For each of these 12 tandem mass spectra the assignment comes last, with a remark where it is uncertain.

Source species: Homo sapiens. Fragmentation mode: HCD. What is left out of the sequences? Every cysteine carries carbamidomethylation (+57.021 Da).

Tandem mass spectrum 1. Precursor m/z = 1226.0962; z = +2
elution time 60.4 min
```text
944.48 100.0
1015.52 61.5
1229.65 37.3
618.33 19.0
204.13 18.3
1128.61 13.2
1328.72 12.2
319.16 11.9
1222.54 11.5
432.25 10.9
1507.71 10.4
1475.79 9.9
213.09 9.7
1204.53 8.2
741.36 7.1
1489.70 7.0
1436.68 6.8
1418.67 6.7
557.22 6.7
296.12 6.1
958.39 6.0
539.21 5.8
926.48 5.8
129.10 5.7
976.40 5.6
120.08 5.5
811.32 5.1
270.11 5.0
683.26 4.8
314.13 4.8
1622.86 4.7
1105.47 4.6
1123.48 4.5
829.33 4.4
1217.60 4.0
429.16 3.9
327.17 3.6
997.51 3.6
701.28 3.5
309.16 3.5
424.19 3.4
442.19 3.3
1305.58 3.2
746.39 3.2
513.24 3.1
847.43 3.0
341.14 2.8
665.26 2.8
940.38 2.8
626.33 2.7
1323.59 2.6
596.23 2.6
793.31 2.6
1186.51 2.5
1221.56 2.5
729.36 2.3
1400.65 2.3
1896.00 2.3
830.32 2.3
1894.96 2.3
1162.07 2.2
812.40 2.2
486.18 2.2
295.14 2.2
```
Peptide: AGPDTN[+0.9840]GSQFFVTLAPTQWLDGK, probability 0.99
Modified residues: deamidation on N6
Formula: C111H163N27O36
Theoretical neutral mass: 2450.1754 Da
Precursor mass error: +1.0 ppm
Explained intensity: 95%
Cleavages seen: 18 of 22
Protein: Peptidyl-prolyl cis-trans isomerase-like 1 (PPIL1, Q9Y3C6)
Organism: Homo sapiens
Assignments: F immonium at 120.08, y1-H2O at 129.10, y2 at 204.13, int(PD) at 213.09, int(GPD) at 270.11, int(PDT-H2O) at 296.12, int(PTQ-H2O) at 309.16, int(PDT) at 314.13, y3 at 319.16, int(PTQ) at 327.17, b4 at 341.14, b5-H2O at 424.19, int(PDTN[+0.9840]) at 429.16, y4 at 432.25, b5 at 442.19, int(PDTN[+0.9840]G) at 486.18, int(PTQW) at 513.24, b6-H2O at 539.21, b6 at 557.22, b7-H2O at 596.23, y5 at 618.33, int(PTQWL) at 626.33, b8-H2O at 683.26, b8 at 701.28, y6-NH3 at 729.36, int(PTQWLD) at 741.36, y6 at 746.39, b9-H2O at 811.32, b9 at 829.33, y7 at 847.43, y8-H2O at 926.48, y8 at 944.48, b10-H2O at 958.39, b10 at 976.40, y9-H2O at 997.51, y9 at 1015.52, b11-H2O at 1105.47, b11 at 1123.48, y10 at 1128.61, y21^2 at 1162.07, b12-H2O at 1204.53, b12 at 1222.54, y11 at 1229.65, b13-H2O at 1305.58, b13 at 1323.59, y12 at 1328.72, b14-H2O at 1418.67, b14 at 1436.68, y13 at 1475.79, b15-H2O at 1489.70, b15 at 1507.71, y14 at 1622.86, y17 at 1894.96

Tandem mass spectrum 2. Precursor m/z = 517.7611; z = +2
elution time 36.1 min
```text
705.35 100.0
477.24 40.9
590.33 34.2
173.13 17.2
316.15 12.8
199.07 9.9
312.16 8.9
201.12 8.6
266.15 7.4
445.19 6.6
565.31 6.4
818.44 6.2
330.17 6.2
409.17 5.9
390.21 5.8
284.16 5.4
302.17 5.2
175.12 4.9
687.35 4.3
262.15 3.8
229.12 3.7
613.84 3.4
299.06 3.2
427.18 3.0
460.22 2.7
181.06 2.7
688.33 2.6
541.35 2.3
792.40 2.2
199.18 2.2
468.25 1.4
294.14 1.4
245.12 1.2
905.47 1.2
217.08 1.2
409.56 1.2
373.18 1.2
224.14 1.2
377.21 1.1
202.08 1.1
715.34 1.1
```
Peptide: [+42.0106]-SSIDISQSR, probability 0.99
Modified residues: acetylation on the N-terminus
Formula: C41H71N13O18
Theoretical neutral mass: 1033.5040 Da
Precursor mass error: +3.5 ppm
Explained intensity: 86%
Cleavages seen: 8 of 8
Protein: Proline-rich protein 11 (PRR11, Q96HE9)
Organism: Homo sapiens
Assignments: int(SI-CO) at 173.13, y1 at 175.12, b2-H2O at 199.07, int(SI) at 201.12, b2 at 217.08, int(ID) at 229.12, y2-NH3 at 245.12, y2 at 262.15, a3 at 302.17, b3-H2O at 312.16, int(SID) at 316.15, b3 at 330.17, y3-NH3 at 373.18, y3 at 390.21, b4-H2O at 427.18, b4 at 445.19, y4-NH3 at 460.22, y4 at 477.24, y5 at 590.33, y6-H2O at 687.35, y6-NH3 at 688.33, y6 at 705.35, y7 at 818.44, y8 at 905.47

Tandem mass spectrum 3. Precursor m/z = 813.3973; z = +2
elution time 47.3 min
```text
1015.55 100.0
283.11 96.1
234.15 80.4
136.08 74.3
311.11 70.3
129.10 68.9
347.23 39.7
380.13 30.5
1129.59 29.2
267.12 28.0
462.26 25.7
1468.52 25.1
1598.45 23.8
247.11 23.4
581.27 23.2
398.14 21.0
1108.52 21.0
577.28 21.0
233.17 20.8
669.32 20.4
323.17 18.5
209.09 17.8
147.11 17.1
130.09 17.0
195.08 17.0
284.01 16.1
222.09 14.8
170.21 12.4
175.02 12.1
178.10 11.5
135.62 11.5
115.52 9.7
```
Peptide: M[+15.9949]YSVNPNKVDDLSK, probability 0.99
Modified residues: oxidation on M1
Formula: C69H112N18O25S
Theoretical neutral mass: 1624.7767 Da
Precursor mass error: +2.1 ppm
Explained intensity: 72%
Cleavages seen: 9 of 13
Protein: Gastrokine-1 (GKN1, Q9NS71)
Organism: Homo sapiens
Assignments: y1-H2O at 129.10, y1-NH3 at 130.09, Y immonium at 136.08, y1 at 147.11, y2 at 234.15, b2-CH4SO at 247.11, a2 at 283.11, b2 at 311.11, y3 at 347.23, b3-H2O at 380.13, b3 at 398.14, y4 at 462.26, y5 at 577.28, int(PNKVDD) at 669.32, y9 at 1015.55, y10 at 1129.59

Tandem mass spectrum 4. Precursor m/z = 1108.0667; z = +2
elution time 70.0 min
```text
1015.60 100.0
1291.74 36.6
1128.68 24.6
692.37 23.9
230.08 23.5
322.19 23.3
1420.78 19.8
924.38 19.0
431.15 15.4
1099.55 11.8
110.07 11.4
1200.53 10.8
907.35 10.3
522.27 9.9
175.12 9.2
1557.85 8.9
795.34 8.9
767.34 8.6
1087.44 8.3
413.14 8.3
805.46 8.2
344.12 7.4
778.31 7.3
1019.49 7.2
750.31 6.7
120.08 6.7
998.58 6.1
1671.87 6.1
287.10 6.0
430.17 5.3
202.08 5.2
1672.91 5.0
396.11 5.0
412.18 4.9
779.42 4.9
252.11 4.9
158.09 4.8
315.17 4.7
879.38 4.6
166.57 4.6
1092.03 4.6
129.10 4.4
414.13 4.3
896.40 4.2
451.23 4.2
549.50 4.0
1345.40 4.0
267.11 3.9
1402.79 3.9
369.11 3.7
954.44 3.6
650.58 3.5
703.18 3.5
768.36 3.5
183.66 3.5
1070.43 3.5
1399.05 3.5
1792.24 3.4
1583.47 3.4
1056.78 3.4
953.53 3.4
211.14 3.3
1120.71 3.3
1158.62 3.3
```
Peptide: NDNSLNHEYLPILGLAEFR, probability 0.99
Modified residues: none
Formula: C99H151N27O31
Theoretical neutral mass: 2214.1069 Da
Precursor mass error: +5.4 ppm
Explained intensity: 79%
Cleavages seen: 14 of 18
Protein: Aspartate aminotransferase, cytoplasmic (GOT1, P17174)
Organism: Homo sapiens
Assignments: H immonium at 110.07, F immonium at 120.08, y1-NH3 at 158.09, y1 at 175.12, a2 at 202.08, int(LP) at 211.14, b2 at 230.08, int(NH) at 252.11, int(HE) at 267.11, int(NSL) at 315.17, y2 at 322.19, b3 at 344.12, b4-H2O at 413.14, b4-NH3 at 414.13, int(HEY) at 430.17, b4 at 431.15, y3 at 451.23, y4 at 522.27, y6 at 692.37, a7 at 767.34, b7-NH3 at 778.31, y13^2 at 779.42, b7 at 795.34, y7 at 805.46, b8-NH3 at 907.35, b8 at 924.38, y9 at 1015.60, b9 at 1087.44, precursor-NH3^2 at 1099.55, y10 at 1128.68, b10 at 1200.53, y11 at 1291.74, y12-H2O at 1402.79, y12 at 1420.78, y13 at 1557.85

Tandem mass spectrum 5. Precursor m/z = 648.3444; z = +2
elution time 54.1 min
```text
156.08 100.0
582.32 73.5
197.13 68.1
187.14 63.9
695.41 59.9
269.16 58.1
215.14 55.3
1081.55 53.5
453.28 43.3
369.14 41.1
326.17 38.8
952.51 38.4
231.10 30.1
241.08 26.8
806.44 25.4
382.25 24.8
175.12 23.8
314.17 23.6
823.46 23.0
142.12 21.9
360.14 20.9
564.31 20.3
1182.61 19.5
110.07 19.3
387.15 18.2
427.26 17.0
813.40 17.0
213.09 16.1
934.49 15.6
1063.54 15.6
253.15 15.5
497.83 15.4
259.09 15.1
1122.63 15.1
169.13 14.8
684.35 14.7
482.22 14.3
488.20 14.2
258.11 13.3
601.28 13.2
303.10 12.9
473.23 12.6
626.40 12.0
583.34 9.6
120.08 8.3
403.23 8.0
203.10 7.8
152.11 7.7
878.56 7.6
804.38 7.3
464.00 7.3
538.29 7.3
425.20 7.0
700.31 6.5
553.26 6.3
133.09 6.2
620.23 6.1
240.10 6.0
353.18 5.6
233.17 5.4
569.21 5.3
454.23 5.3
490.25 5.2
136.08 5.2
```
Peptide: LTEEQIEALLH, probability 0.99
Modified residues: none
Formula: C57H94N14O20
Theoretical neutral mass: 1294.6769 Da
Precursor mass error: -2.0 ppm
Explained intensity: 79%
Cleavages seen: 10 of 10
Protein: DNA-directed RNA polymerase III subunit RPC9 (CRCP, O75575)
Organism: Homo sapiens
Assignments: H immonium at 110.07, y1 at 156.08, a2 at 187.14, b2-H2O at 197.13, int(TE-CO) at 203.10, int(TE-H2O) at 213.09, b2 at 215.14, int(TE) at 231.10, int(EQ-H2O) at 240.10, int(EE-H2O) at 241.08, int(EQ) at 258.11, int(EE) at 259.09, y2 at 269.16, int(IEA) at 314.17, b3-H2O at 326.17, int(TEE) at 360.14, int(EEQ-H2O) at 369.14, y3 at 382.25, int(EEQ) at 387.15, y7-H2O^2 at 403.23, int(IEAL) at 427.26, y4 at 453.28, b4 at 473.23, int(TEEQ) at 488.20, y5-H2O at 564.31, y5 at 582.32, b5 at 601.28, y6 at 695.41, y7-NH3 at 806.44, y7 at 823.46, y8-H2O at 934.49, y8 at 952.51, y9-H2O at 1063.54, y9 at 1081.55, y10 at 1182.61

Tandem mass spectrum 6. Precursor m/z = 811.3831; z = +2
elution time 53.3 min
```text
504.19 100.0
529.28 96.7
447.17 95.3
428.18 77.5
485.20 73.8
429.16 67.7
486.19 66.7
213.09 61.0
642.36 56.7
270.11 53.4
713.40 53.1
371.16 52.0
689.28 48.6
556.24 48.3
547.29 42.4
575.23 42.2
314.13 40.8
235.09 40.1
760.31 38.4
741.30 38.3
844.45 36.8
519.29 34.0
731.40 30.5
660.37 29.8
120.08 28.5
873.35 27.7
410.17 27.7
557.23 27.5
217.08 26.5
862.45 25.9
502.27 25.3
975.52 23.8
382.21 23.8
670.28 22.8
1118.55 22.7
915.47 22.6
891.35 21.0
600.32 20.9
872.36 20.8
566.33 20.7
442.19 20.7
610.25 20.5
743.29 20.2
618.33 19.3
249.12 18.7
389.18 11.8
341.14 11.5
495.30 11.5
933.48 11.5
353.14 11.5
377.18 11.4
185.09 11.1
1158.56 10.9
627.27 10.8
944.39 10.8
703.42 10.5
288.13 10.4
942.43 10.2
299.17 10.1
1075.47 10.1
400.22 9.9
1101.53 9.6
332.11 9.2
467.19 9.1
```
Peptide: FTGAGILAMANAGPDTN[+0.9840], probability 0.99
Modified residues: deamidation on N17
Formula: C69H108N18O25S
Theoretical neutral mass: 1620.7454 Da
Precursor mass error: +3.9 ppm
Explained intensity: 72%
Cleavages seen: 11 of 16
Protein: Peptidyl-prolyl cis-trans isomerase-like 1 (PPIL1, Q9Y3C6)
Organism: Homo sapiens
Assignments: F immonium at 120.08, int(PD-CO) at 185.09, int(PD) at 213.09, y2-H2O at 217.08, y2 at 235.09, b2 at 249.12, int(GPD) at 270.11, b3-H2O at 288.13, int(GAGI) at 299.17, int(PDT) at 314.13, y3-H2O at 332.11, int(AGPD) at 341.14, int(GPDT) at 371.16, b4 at 377.18, y4-H2O at 429.16, y4 at 447.17, y5-H2O at 486.19, y5 at 504.19, a6 at 519.29, b6-H2O at 529.28, b6 at 547.29, y6-H2O at 557.23, y6 at 575.23, b7-H2O at 642.36, b7 at 660.37, y7 at 689.28, a8 at 703.42, b8-H2O at 713.40, b8 at 731.40, y8-NH3 at 743.29, y8 at 760.31, b9-H2O at 844.45, b9 at 862.45, y9-H2O at 873.35, y9 at 891.35, b10-H2O at 915.47, b10 at 933.48, y10-H2O at 944.39, y11 at 1075.47, b12-NH3 at 1101.53, b12 at 1118.55, b13-NH3 at 1158.56

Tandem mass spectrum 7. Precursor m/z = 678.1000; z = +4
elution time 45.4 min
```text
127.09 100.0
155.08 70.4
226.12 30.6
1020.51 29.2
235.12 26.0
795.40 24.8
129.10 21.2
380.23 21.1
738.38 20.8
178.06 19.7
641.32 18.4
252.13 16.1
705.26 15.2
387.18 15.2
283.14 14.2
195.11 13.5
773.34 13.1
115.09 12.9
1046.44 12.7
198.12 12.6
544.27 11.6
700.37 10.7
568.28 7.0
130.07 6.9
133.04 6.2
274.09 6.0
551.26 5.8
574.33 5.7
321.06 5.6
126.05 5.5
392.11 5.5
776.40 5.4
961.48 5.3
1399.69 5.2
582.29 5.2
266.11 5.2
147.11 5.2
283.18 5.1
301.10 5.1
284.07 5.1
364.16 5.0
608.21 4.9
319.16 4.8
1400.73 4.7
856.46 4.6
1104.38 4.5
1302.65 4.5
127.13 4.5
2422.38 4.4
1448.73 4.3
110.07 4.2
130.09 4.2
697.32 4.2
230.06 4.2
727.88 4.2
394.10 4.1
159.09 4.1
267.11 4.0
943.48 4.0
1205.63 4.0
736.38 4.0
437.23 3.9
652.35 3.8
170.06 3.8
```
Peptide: GPPPQGGN[+0.9840]KPQGPPPPGKPQGPPPQGDK, probability 0.35; else GPPPQGGNKPQGPPPPGKPQGPPPQGDK via the M+1 peak, probability 0.20; else GPPPQGGNKPQ[+0.9840]GPPPPGKPQGPPPQGDK, probability 0.20; else GPPPQ[+0.9840]GGNKPQGPPPPGKPQGPPPQGDK, probability 0.15
Assignments (first sequence): a2 at 127.09, y1-H2O at 129.10, y1-NH3 at 130.09, y1 at 147.11, b2 at 155.08, int(PP) at 195.11, int(PQ-CO) at 198.12, int(PQ) at 226.12, b3 at 252.13, int(PQG) at 283.14, int(PGK) at 283.18, y3 at 319.16, y5 at 544.27, int(PPPPGK) at 574.33, y6 at 641.32, y14^2 at 700.37, y7 at 738.38, y8 at 795.40, y10 at 1020.51, y12 at 1205.63

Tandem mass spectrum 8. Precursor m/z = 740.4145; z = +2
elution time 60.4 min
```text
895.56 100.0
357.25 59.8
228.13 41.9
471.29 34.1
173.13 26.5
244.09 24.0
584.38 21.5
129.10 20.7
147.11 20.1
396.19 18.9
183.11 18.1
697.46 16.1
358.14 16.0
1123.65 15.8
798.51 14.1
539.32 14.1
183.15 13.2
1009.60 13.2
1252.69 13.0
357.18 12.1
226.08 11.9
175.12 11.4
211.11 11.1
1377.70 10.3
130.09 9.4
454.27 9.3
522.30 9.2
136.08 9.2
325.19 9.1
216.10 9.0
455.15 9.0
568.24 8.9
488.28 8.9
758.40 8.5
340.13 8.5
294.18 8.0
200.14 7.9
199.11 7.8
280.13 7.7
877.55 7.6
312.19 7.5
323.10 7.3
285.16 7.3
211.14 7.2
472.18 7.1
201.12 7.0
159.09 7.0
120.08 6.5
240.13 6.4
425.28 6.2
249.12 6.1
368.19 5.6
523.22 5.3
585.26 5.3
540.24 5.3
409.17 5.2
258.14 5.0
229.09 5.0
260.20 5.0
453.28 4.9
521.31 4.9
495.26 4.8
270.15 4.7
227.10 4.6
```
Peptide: INENNPTLLNPIK, probability 0.99
Modified residues: none
Formula: C65H110N18O21
Theoretical neutral mass: 1478.8093 Da
Precursor mass error: +3.5 ppm
Explained intensity: 72%
Cleavages seen: 11 of 12
Protein: NADH-ubiquinone oxidoreductase chain 5 (MT-ND5, P03915)
Organism: Homo sapiens
Assignments: y1-H2O at 129.10, y1-NH3 at 130.09, y1 at 147.11, int(PI-CO) at 183.15, int(PT) at 199.11, a2 at 200.14, b2-NH3 at 211.11, int(PI) at 211.14, int(NE-CO) at 216.10, int(NE-H2O) at 226.08, b2 at 228.13, int(NN) at 229.09, int(NE) at 244.09, y2 at 260.20, int(PTL-H2O) at 294.18, int(PTL) at 312.19, int(LNP) at 325.19, int(NEN-H2O) at 340.13, b3 at 357.18, y3 at 357.25, int(NEN) at 358.14, int(PTLL) at 425.28, y4-H2O at 453.28, y4-NH3 at 454.27, y4 at 471.29, int(NENN) at 472.18, int(PTLLN) at 539.32, b5-NH3 at 568.24, y5 at 584.38, b5 at 585.26, y6 at 697.46, y7 at 798.51, y8-H2O at 877.55, y8 at 895.56, y9 at 1009.60, y10 at 1123.65, y11 at 1252.69

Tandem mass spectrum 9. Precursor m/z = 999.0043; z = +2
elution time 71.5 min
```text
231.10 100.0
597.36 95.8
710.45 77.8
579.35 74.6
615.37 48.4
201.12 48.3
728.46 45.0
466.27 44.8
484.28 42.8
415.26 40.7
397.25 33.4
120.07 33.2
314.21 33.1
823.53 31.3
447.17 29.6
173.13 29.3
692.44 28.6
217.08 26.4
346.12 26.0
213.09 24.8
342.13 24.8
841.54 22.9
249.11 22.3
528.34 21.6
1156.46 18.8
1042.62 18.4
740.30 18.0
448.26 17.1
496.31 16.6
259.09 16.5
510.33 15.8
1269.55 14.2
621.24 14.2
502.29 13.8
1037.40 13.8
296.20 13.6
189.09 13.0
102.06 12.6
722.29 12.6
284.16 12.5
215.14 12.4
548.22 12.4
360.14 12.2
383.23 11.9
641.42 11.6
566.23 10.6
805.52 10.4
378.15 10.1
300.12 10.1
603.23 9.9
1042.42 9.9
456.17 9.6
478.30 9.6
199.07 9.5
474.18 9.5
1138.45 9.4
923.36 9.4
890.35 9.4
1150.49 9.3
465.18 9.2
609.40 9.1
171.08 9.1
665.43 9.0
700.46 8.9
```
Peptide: SILTSLLLNSSQSSTSEET, probability 0.99
Modified residues: none
Formula: C82H141N21O36
Theoretical neutral mass: 1995.9848 Da
Precursor mass error: +4.6 ppm
Explained intensity: 71%
Cleavages seen: 15 of 18
Protein: Transcription intermediary factor 1-alpha (TRIM24, O15164)
Organism: Homo sapiens
Assignments: y1-H2O at 102.06, y1 at 120.07, int(TS-H2O) at 171.08, a2 at 173.13, int(TS) at 189.09, int(SE-H2O) at 199.07, b2 at 201.12, int(LT) at 215.14, int(SE) at 217.08, y2-H2O at 231.10, y2 at 249.11, int(EE) at 259.09, b3-H2O at 296.20, b3 at 314.21, int(SEE) at 346.12, y3-H2O at 360.14, y3 at 378.15, b4-H2O at 397.25, b4 at 415.26, y4-H2O at 447.17, y4 at 465.18, b5-H2O at 484.28, b5 at 502.29, y5-H2O at 548.22, y5 at 566.23, b6-H2O at 597.36, b6 at 615.37, a7 at 700.46, b7-H2O at 710.45, y7-H2O at 722.29, b7 at 728.46, y7 at 740.30, b8-H2O at 823.53, b8 at 841.54, y10 at 1042.42, b10 at 1042.62, y11-H2O at 1138.45, y11 at 1156.46, y12 at 1269.55

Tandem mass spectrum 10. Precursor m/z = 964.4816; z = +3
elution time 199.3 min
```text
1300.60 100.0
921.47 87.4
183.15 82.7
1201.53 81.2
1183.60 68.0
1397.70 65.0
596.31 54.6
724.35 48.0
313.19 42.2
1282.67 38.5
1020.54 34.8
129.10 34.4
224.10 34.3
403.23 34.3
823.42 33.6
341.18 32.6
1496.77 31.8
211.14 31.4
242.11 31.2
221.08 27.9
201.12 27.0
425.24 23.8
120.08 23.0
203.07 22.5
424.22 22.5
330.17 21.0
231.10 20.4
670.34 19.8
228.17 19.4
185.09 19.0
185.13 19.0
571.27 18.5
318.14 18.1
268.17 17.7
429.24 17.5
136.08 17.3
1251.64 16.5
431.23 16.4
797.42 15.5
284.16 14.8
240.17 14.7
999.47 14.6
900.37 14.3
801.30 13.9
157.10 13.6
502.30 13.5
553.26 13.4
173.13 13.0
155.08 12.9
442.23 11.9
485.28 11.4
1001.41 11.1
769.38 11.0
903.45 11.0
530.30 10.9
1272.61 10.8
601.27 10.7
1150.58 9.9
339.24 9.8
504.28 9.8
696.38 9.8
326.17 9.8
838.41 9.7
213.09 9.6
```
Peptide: VTTVASHTSDSDVPSGVTEVVVKLFDSD, probability 0.90
Modified residues: none
Formula: C124H199N31O48
Theoretical neutral mass: 2890.4084 Da
Precursor mass error: +5.0 ppm
Explained intensity: 39%
Cleavages seen: 11 of 27
Protein: Clusterin (CLU, P10909)
Organism: Homo sapiens
Assignments: F immonium at 120.08, a2 at 173.13, b2 at 201.12, y2-H2O at 203.07, y2 at 221.08, int(PSG-H2O) at 224.10, int(PSG) at 242.11, b3-H2O at 284.16, int(VTE) at 330.17, int(VPSG) at 341.18, int(VTEV) at 429.24, int(PSGVT) at 442.23, int(KLFD) at 504.28, int(PSGVTE) at 571.27, b12^2 at 601.27, b7 at 696.38, y6 at 724.35, b8 at 797.42, y7 at 823.42, y17^2 at 903.45, b10 at 999.47, b12 at 1201.53, y11 at 1251.64, a13 at 1272.61, b13 at 1300.60

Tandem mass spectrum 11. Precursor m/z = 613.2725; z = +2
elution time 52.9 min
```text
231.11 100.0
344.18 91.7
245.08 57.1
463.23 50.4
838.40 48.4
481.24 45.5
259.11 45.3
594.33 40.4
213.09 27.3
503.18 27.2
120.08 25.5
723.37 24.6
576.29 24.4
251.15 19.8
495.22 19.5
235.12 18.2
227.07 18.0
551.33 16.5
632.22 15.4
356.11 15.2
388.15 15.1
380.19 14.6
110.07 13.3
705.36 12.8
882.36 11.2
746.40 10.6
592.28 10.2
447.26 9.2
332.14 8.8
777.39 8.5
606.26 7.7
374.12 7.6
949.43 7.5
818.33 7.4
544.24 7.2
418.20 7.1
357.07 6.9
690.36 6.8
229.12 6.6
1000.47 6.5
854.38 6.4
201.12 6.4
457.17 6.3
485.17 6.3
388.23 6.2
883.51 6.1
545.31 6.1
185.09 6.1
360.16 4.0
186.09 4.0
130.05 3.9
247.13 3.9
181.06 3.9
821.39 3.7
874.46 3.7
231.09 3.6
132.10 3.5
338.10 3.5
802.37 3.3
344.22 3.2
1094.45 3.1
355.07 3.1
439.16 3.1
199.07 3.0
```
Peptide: [-17.0265]-QFEDELHPDL, probability 0.99
Modified residues: cyclisation to pyroglutamate on the N-terminus
Formula: C55H76N12O20
Theoretical neutral mass: 1224.5299 Da
Precursor mass error: +0.5 ppm
Explained intensity: 79%
Cleavages seen: 8 of 9
Protein: Peptidyl-prolyl cis-trans isomerase-like 1 (PPIL1, Q9Y3C6)
Organism: Homo sapiens
Assignments: H immonium at 110.07, F immonium at 120.08, y1 at 132.10, int(PD-CO) at 185.09, int(PD) at 213.09, int(ED-H2O) at 227.07, y2-H2O at 229.12, a2 at 231.11, int(HP) at 235.12, int(ED) at 245.08, y2 at 247.13, int(LH) at 251.15, b2 at 259.11, y3 at 344.18, int(EDE-H2O) at 356.11, a3 at 360.16, int(EDE) at 374.12, int(ELH) at 380.19, b3 at 388.15, y4-H2O at 463.23, y4 at 481.24, b4-H2O at 485.17, int(DELH) at 495.22, b4 at 503.18, y5 at 594.33, b5 at 632.22, y6-H2O at 705.36, y6 at 723.37, y7 at 838.40, b7 at 882.36, y8-H2O at 949.43, b9 at 1094.45

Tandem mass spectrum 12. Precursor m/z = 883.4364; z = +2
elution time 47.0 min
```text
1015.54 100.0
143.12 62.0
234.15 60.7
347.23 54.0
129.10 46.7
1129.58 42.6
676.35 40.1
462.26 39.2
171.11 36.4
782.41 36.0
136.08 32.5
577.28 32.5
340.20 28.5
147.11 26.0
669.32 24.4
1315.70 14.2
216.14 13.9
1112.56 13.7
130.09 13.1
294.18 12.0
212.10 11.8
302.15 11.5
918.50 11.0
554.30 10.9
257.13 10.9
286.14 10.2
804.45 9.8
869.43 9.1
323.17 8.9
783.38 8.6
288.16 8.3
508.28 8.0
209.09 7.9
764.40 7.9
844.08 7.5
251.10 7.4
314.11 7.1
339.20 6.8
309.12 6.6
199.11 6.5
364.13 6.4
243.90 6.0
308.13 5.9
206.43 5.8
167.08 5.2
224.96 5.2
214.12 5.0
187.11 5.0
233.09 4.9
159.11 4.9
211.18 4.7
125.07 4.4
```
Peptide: [+43.0058]-LMYSVNPNKVDDLSK, probability 0.90
Modified residues: carbamylation on the N-terminus
Formula: C76H124N20O26S
Theoretical neutral mass: 1764.8716 Da
Precursor mass error: -7.6 ppm
Explained intensity: 66%
Cleavages seen: 11 of 14
Protein: Gastrokine-1 (GKN1, Q9NS71)
Organism: Homo sapiens
Assignments: a1 at 129.10, y1-NH3 at 130.09, Y immonium at 136.08, y1 at 147.11, int(SV-CO) at 159.11, int(SV) at 187.11, int(NP) at 212.10, int(VN) at 214.12, y2-H2O at 216.14, int(YS-H2O) at 233.09, y2 at 234.15, int(YS) at 251.10, int(PNK) at 340.20, y3 at 347.23, y4 at 462.26, y9^2 at 508.28, int(PNKVD) at 554.30, y5 at 577.28, y6 at 676.35, y7 at 804.45, y8 at 918.50, y9 at 1015.54, y10-NH3 at 1112.56, y10 at 1129.58, y12 at 1315.70